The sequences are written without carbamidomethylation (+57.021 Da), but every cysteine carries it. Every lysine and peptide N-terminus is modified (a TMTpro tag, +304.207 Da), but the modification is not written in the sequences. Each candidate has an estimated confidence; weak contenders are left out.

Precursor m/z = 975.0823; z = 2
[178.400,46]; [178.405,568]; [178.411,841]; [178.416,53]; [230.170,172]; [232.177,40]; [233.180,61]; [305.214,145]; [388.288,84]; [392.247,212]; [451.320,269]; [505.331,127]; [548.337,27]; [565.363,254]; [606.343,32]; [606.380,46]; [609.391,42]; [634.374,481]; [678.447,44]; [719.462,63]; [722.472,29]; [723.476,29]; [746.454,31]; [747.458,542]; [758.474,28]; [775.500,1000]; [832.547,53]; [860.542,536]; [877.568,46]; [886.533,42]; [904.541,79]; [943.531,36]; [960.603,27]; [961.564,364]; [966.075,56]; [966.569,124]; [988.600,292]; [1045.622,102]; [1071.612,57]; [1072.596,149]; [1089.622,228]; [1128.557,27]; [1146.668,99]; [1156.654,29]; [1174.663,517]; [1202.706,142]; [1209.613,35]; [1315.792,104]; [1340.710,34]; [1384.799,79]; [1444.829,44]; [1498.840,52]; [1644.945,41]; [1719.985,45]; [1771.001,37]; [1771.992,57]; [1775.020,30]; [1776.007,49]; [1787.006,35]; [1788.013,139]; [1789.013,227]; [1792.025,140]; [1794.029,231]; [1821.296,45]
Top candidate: SLELIQGEPLNK (0.99)
Molecular formula: C75[13C]14H151N17[15N]4O26; Calculated monoisotopic mass: 1948.1490 Da; Matched intensity: 66%; Cleavages seen: 11 of 11; Protein: Ankyrin repeat and KH domain-containing protein 1 (ANKHD1, Q8IWZ3); Position in protein: 803-814; Organism: Homo sapiens; Observed mass: 1948.150 Da; Order not fixed by the main ion series: none
Explained peaks: 451.32: y1 | 565.36: y2 | 678.45: y3 | 775.50: y4 | 904.54: y5 | 961.56: y6 | 1089.62: y7 | 1202.71: y8 | 1315.79: y9 | 1444.83: y10 | 392.25: b1 | 505.33: b2 | 634.37: b3 | 747.46: b4 | 860.54: b5 | 988.60: b6 | 1045.62: b7 | 1174.66: b8 | 1384.80: b10 | 1498.84: b11 | 548.34: y2-NH3 | 758.47: y4-NH3 | 886.53: y5-H2O | 1071.61: y7-H2O | 1072.60: y7-NH3 | 1156.65: b8-H2O | 606.38: a3 | 719.46: a4 | 832.55: a5 | 960.60: a6 | 1146.67: a8 | 966.08: prec-H2O^2 | 966.57: prec-NH3^2 | 305.21: whole tag

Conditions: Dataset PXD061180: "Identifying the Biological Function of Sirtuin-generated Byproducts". The sample originates from Homo sapiens. The sample: strain: HCT116; material: cell lysate; extract: soluble fraction after 48-58 °C heat gradient; multiplexed treatments: water control, O-acetyl-ADP-ribose, ADP-ribose, nicotinamide, NAD, AMP (1 mM each). Proteolysis was carried out with trypsin. Peptides were fragmented with HCD and the spectra were recorded on Orbitrap Fusion Lumos.